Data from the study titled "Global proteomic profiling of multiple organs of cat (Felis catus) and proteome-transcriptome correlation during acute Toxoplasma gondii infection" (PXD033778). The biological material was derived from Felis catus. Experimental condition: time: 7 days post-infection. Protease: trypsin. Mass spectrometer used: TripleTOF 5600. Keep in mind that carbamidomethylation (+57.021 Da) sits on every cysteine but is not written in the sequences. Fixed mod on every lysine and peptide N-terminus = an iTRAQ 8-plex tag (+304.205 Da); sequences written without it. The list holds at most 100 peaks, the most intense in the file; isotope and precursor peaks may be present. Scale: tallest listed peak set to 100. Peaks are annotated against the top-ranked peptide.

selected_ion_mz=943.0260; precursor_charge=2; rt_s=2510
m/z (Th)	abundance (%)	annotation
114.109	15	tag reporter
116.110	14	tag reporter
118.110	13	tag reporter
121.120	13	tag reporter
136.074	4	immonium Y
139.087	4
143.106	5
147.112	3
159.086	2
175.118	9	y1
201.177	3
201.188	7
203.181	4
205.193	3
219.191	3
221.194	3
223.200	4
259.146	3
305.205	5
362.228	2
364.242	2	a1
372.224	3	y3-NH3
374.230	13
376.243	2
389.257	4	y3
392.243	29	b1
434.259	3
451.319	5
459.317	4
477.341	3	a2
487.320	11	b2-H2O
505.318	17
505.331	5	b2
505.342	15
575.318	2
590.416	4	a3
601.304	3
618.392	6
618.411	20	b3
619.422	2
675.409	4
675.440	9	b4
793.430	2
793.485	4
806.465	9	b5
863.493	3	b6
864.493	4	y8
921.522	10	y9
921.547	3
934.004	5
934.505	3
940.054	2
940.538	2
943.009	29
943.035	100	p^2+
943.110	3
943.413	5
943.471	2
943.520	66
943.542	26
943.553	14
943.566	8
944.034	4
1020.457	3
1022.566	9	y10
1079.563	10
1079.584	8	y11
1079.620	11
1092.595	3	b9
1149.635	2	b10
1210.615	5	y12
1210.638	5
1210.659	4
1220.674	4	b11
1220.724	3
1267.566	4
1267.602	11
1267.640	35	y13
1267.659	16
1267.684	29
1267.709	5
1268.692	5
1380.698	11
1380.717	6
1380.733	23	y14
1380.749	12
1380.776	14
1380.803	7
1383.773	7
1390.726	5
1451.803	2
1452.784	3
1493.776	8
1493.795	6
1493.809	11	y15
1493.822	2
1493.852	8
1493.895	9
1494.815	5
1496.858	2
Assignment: SIIGMGTGAGAYILTR, 0.99
Modified residues: only the fixed ones
Formula: C76[13C]7H141N22[15N]O24S
Theoretical neutral mass: 1884.0446 Da
Bonds covered: 13 of 15
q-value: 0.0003
Protein match: N-myc downstream-regulated gene 1 protein (NDRG1, A0ABI7WCY6)
Position in protein: 133-148
Species: Felis catus
Measured neutral mass: 1884.037 Da